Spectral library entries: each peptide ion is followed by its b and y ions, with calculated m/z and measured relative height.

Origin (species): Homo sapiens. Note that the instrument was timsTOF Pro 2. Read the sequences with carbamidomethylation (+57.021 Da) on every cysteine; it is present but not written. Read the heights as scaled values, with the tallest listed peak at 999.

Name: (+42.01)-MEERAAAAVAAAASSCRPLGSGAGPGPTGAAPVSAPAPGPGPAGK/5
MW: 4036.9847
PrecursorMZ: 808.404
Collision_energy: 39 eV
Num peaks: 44
340.690 716 y8++
376.208 531 y9++
424.735 375 y10++
429.246 641 y5
436.700 243 b8++
460.253 728 y11++
486.234 907 b9++
521.753 659 b10++
526.298 566 y6
557.271 838 b11++
583.320 445 y7
592.790 641 b12++
601.830 410 y14++
628.309 387 b13++
637.349 647 y15++
671.825 519 b14++
680.373 803 y8
715.341 999 b15++
730.319 341 b6
751.410 404 y9
801.356 519 b7
848.462 820 y10
872.393 595 b8
873.406 757 b17++
877.465 739 y21++
905.976 635 y22++
919.500 289 y11
941.495 416 y23++
971.461 393 b9
978.475 589 b19++
1006.532 797 y12
1042.499 341 b10
1050.502 514 b21++
1079.012 173 b22++
1113.536 832 b11
1114.531 364 b23++
1143.042 560 b24++
1191.568 294 b25++
1202.653 479 y14
1220.079 722 b26++
1273.690 306 y15
1344.727 370 y16
1383.158 248 b30++
1401.749 283 y17

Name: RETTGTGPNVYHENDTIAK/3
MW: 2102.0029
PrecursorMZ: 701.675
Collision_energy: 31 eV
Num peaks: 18
331.234 333 y3
464.230 751 y8++
507.254 708 b10++
545.762 829 y9++
646.315 914 b6
657.315 772 b12++
661.352 468 y6
703.337 574 b7
721.837 935 b13++
790.394 361 y7
836.372 999 b15++
886.895 432 b16++
914.433 482 b9
927.453 595 y8
943.437 914 b17++
1013.501 496 b10
1090.516 319 y9
1176.564 638 b11

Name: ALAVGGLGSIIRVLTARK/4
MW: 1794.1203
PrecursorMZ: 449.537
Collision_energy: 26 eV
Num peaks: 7
355.234 676 b4
475.299 999 y4
478.822 886 y8++
588.383 302 y5
607.391 661 y11++
720.954 915 y14++
770.488 816 y15++

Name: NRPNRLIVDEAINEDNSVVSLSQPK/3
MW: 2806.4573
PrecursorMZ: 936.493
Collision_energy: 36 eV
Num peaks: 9
459.256 721 y4
539.809 999 b9++
604.331 591 b10++
659.372 715 y6
696.391 597 b12++
944.541 467 y9
975.985 561 b17++
1058.584 59 y10
1218.628 278 b22++

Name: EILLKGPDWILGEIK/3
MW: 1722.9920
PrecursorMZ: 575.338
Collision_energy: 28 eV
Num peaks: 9
356.218 727 b3
446.261 920 y4
559.345 798 y5
628.356 999 y11++
672.429 614 y6
684.898 359 y12++
741.440 955 y13++
1070.588 289 y9
1127.609 605 y10

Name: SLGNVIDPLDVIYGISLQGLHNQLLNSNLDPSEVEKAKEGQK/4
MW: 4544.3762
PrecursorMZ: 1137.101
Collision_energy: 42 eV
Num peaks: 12
201.123 884 b2
372.188 541 b4
461.235 534 y4
471.256 999 b5
573.312 557 y10++
584.340 816 b6
699.367 640 b7
836.431 534 y15++
1145.616 549 y10
1280.692 671 b24++
1557.812 496 y14
1573.826 442 y29++

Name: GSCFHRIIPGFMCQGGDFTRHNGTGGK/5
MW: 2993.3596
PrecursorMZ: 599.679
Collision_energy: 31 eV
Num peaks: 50
204.134 62 y2
261.156 52 y3
295.113 56 b5++
305.091 35 b3
362.203 88 y4
373.164 32 b6++
413.718 4 y8++
419.225 72 y5
429.706 193 b7++
452.160 43 b4
464.241 165 y9++
486.248 376 b8++
533.268 77 y6
534.774 120 b9++
537.776 172 y10++
563.285 709 b10++
589.219 38 b5
595.289 11 y11++
623.800 375 y12++
636.819 179 b11++
652.311 999 y13++
670.327 76 y7
702.339 222 b12++
716.340 104 y14++
745.320 67 b6
782.354 176 b13++
796.355 38 y15++
826.428 27 y8
858.404 72 b7
861.875 51 y16++
874.895 35 b15++
903.405 33 b16++
927.476 67 y9
935.410 37 y17++
960.919 39 b17++
963.920 43 y18++
971.488 440 b8
1012.447 35 y19++
1068.541 20 b9
1074.544 23 y10
1125.531 29 y21++
1125.562 156 b10
1163.027 27 b20++
1189.571 27 y11
1231.557 21 b21++
1246.592 47 y12
1272.631 47 b11
1303.614 41 y13
1403.671 28 b12
1431.672 12 y14

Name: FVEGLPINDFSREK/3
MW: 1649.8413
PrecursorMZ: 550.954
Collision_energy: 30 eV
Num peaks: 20
247.144 81 b2
376.187 128 b3
432.257 123 y3
433.208 144 b4
448.217 91 y7++
504.759 182 y8++
519.289 128 y4
546.292 175 b5
553.285 999 y9++
609.828 191 y10++
638.338 97 y11++
643.345 107 b6
666.357 254 y5
702.859 295 y12++
752.394 131 y13++
781.384 111 y6
895.427 286 y7
1008.511 178 y8
1105.564 185 y9
1275.669 89 y11

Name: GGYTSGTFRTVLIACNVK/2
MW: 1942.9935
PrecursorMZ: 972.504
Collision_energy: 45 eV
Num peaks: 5
591.292 999 y5
817.460 932 y7
927.432 898 b9
1240.632 786 b12
1320.746 247 y11

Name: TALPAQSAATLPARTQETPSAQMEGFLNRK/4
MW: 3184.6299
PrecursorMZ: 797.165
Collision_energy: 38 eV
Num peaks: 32
286.176 637 b3
383.229 483 b4
417.257 644 y3
497.761 644 y8++
530.341 469 y4
561.790 637 y9++
582.325 617 b6
597.308 309 y10++
669.357 449 b7
689.351 161 y12++
734.431 610 y6
739.875 999 y13++
740.394 483 b8
811.431 288 b9
863.473 825 y7
868.425 228 y15++
912.479 711 b10
953.505 255 b19++
994.514 537 y8
1032.540 523 b21++
1081.045 838 y19++
1122.572 691 y9
1137.587 771 y20++
1188.110 952 y21++
1193.652 295 b13
1223.629 845 y22++
1226.610 355 b24++
1259.148 778 y23++
1302.664 825 y24++
1366.693 510 y25++
1377.694 476 y12
1402.211 375 y26++

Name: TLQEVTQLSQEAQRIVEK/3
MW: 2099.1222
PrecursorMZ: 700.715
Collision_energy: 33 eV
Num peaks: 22
276.155 309 y2
343.198 700 b3
375.224 571 y3
472.240 617 b4
486.777 428 y8++
488.308 414 y4
550.807 387 y9++
571.309 451 b5
594.323 391 y10++
650.865 677 y11++
672.356 474 b6
714.894 626 y12++
765.418 410 y13++
814.952 750 y14++
879.473 999 y15++
913.499 193 b8
943.503 902 y16++
972.547 129 y8
977.516 539 b17++
1000.531 557 b9
1100.606 410 y9
1187.638 382 y10

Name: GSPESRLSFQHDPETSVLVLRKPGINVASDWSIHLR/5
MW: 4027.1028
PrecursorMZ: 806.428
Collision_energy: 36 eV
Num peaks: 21
288.203 565 y2
463.746 481 y7++
507.262 331 y8++
538.346 388 y4
545.270 476 b10++
592.315 187 y10++
613.799 411 b11++
625.378 588 y5
671.313 999 b12++
719.839 630 b13++
727.373 406 b7
811.457 56 y6
926.484 154 y7
927.935 486 b17++
961.474 318 b9
981.555 565 y17++
1013.516 383 y8
1031.089 490 y18++
1034.011 560 b19++
1084.553 527 y9
1090.553 453 b20++